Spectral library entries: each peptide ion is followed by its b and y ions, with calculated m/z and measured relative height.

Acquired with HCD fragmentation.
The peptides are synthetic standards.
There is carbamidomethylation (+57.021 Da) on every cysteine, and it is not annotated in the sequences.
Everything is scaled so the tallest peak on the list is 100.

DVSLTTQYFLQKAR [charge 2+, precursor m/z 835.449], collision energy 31
175.119 [15] (y1), 215.103 [33] (b2), 246.156 [20] (y2)
302.135 [56] (b3), 374.251 [18] (y3), 415.219 [11] (b4)
502.310 [23] (y4), 516.266 [19] (b5), 527.296 [6] (y8(2+))
577.819 [18] (y9(2+)), 615.394 [26] (y5), 628.343 [25] (y10(2+))
684.885 [21] (y11(2+)), 728.401 [63] (y12(2+)), 745.373 [2] (b7)
762.462 [51] (y6), 777.936 [10] (y13(2+)), 908.436 [7] (b8)
925.525 [72] (y7), 1053.584 [64] (y8), 1154.632 [91] (y9)
1168.589 [2] (b10), 1255.679 [100] (y10), 1368.763 [14] (y11)
1455.795 [15] (y12)

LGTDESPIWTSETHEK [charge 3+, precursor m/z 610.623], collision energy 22
147.113 [2] (y1), 171.113 [16] (b2), 272.160 [6] (b3)
276.155 [4] (y2), 365.672 [3] (y6(2+)), 387.187 [4] (b4)
413.214 [1] (y3), 416.196 [10] (y7(2+)), 509.235 [20] (y8(2+))
514.262 [4] (y4), 516.230 [1] (b5), 603.262 [2] (b6)
614.304 [17] (y10(2+)), 643.305 [6] (y5), 657.820 [23] (y11(2+))
700.315 [7] (b7), 722.341 [22] (y12(2+)), 730.337 [19] (y6)
777.857 [1] (b14(2+)), 779.855 [36] (y13(2+)), 813.399 [16] (b8)
830.378 [62] (y14(2+)), 831.384 [29] (y7), 842.378 [1] (b15(2+))
858.889 [100] (y15(2+)), 999.478 [4] (b9), 1017.464 [18] (y8)
1227.600 [7] (y10)

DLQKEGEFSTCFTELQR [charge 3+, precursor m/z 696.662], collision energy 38
175.119 [89] (y1), 229.118 [35] (b2), 303.178 [24] (y2)
357.177 [16] (b3), 416.262 [40] (y3), 545.304 [42] (y4)
614.314 [12] (b5), 646.352 [100] (y5), 671.336 [6] (b6)
793.420 [92] (y6), 800.378 [21] (b7), 947.447 [9] (b8)
953.451 [49] (y7), 1034.479 [4] (b9), 1054.499 [17] (y8)
1141.531 [7] (y9)

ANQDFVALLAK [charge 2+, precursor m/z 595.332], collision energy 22
147.113 [20] (y1), 186.087 [59] (b2), 218.150 [56] (y2)
314.146 [34] (b3), 331.234 [44] (y3), 429.173 [24] (b4)
444.318 [24] (y4), 502.792 [100] (y9(2+)), 515.355 [64] (y5)
559.814 [43] (y10(2+)), 576.241 [9] (b5), 614.424 [61] (y6)
675.310 [9] (b6), 746.347 [5] (b7), 761.492 [53] (y7)
859.431 [9] (b8), 876.519 [74] (y8), 972.515 [11] (b9)
1004.578 [54] (y9), 1043.552 [4] (b10)

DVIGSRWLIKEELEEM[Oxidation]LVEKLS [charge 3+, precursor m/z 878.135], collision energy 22
1079.067 [100] (b18(2+)), 1143.588 [100] (b19(2+))

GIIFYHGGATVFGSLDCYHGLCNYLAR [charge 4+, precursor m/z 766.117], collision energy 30
171.113 [10] (b2), 175.119 [11] (y1), 246.156 [2] (y2)
284.197 [6] (b3), 359.240 [2] (y3), 509.261 [1] (b10(2+))
522.303 [2] (y4), 552.274 [20] (y9(2+)), 633.806 [3] (y10(2+))
636.346 [6] (y5), 713.821 [19] (y11(2+)), 731.388 [8] (b6)
771.335 [33] (y12(2+)), 796.377 [14] (y6), 823.379 [8] (y22(3+))
827.877 [21] (y13(2+)), 871.393 [30] (y14(2+)), 899.904 [100] (y15(2+))
909.461 [9] (y7), 916.468 [12] (b9), 926.757 [6] (y24(3+))
964.451 [18] (y25(3+)), 966.483 [42] (y8), 973.438 [74] (y16(2+))
1017.515 [19] (b10), 1022.972 [7] (y17(2+)), 1103.542 [26] (y9)
1116.584 [20] (b11), 1166.036 [8] (y21(2+)), 1266.605 [6] (y10)
1541.662 [3] (y12)

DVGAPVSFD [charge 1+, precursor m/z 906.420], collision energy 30
215.103 [8] (b2), 272.124 [39] (b3), 281.113 [5] (y2)
343.161 [20] (b4), 368.145 [21] (y3), 440.214 [8] (b5)
539.282 [6] (b6), 564.266 [100] (y5), 626.314 [4] (b7)
635.304 [4] (y6)

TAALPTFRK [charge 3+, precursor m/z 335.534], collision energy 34
147.113 [3] (y1), 173.092 [20] (b2), 244.129 [11] (b3)
276.169 [3] (y4(2+)), 303.214 [4] (y2), 324.695 [41] (y5(2+))
357.213 [1] (b4), 381.237 [2] (y6(2+)), 450.282 [25] (y3)
551.330 [63] (y4), 648.383 [100] (y5), 761.467 [4] (y6)

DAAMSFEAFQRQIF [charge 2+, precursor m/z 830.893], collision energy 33
166.086 [19] (y1), 187.071 [53] (b2), 258.108 [100] (b3)
279.170 [7] (y2), 389.149 [12] (b4), 476.181 [8] (b5)
563.330 [20] (y4), 627.782 [4] (b11(2+)), 691.389 [15] (y5)
752.292 [4] (b7), 838.457 [22] (y6), 909.494 [29] (y7)
1038.537 [24] (y8), 1185.605 [18] (y9), 1254.557 [5] (b11)
1272.637 [24] (y10), 1382.616 [5] (b12), 1403.678 [3] (y11)

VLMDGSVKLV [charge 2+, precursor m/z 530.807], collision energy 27
118.086 [9] (y1), 213.160 [71] (b2), 231.170 [10] (y2)
344.200 [2] (b3), 359.265 [13] (y3), 415.726 [3] (b8(2+))
424.731 [8] (y8(2+)), 458.334 [4] (y4), 459.227 [4] (b4)
481.273 [4] (y9(2+)), 545.366 [3] (y5), 602.387 [20] (y6)
603.281 [3] (b6), 702.349 [3] (b7), 717.414 [41] (y7)
830.444 [9] (b8), 848.455 [100] (y8), 943.528 [11] (b9)
961.539 [15] (y9)

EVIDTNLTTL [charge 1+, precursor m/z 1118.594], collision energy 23
334.197 [3] (y3), 457.229 [4] (b4), 558.277 [11] (b5)
561.324 [8] (y5), 662.372 [9] (y6), 672.320 [40] (b6)
777.399 [8] (y7), 785.404 [100] (b7), 886.452 [66] (b8)
890.483 [11] (y8), 987.499 [29] (b9)

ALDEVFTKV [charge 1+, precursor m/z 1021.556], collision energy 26
246.181 [23] (y2), 300.155 [12] (b3), 347.229 [38] (y3)
429.198 [58] (b4), 494.297 [100] (y4), 528.266 [84] (b5)
593.366 [34] (y5), 675.335 [58] (b6), 722.408 [36] (y6)
776.383 [75] (b7), 837.435 [15] (y7), 904.477 [34] (b8)